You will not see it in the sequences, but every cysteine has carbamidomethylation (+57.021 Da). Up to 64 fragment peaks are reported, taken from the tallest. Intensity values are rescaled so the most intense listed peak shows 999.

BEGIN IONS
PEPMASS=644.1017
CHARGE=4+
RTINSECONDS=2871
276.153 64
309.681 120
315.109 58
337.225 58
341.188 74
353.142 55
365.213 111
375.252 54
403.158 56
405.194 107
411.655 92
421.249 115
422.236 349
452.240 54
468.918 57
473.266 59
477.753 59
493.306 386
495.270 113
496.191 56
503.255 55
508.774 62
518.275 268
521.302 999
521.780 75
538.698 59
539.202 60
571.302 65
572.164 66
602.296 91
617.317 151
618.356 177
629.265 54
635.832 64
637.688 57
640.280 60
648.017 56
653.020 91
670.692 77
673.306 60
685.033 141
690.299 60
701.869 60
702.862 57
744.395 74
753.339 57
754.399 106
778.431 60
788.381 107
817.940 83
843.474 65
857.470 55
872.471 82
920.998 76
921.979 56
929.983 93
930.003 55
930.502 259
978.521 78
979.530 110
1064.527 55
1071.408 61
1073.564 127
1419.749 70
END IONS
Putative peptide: PPGLGVPPPQTLQLHSVTHVIEEK (prob. 90%)
Matched intensity: 48% | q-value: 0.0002 | Residues the ladder does not order: P1-L4, P9-L12, Q13-S16, V17-T18, E23-K24
Fragment ions: 521.302 = b6, 493.306 = a6, 422.236 = b5, 518.275 = y4, 618.356 = b7, 685.033 = y18+++, 365.213 = b4, 405.194 = y3, 754.399 = y6, 653.020 = b19+++, 872.471 = y15-H2O++, 978.521 = y17++, 920.998 = y16-H2O++, 1419.749 = y12, 276.153 = y2, 701.869 = y12-NH3++, 477.753 = y8++, 930.003 = y16++

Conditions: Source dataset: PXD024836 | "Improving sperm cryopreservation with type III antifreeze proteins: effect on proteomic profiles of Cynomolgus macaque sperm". The study asks how antifreeze protein III (AFP III) protects cynomolgus macaque sperm during cryopreservation. Sperm proteomes of three groups were compared: fresh sperm, sperm frozen-thawed without AFP III, and sperm frozen-thawed with 0.1 µg/ml AFP III. Recorded for this sample: organism: Macaca fascicularis; material: sperm. Protein cleavage by trypsin. Data acquired on timsTOF Pro.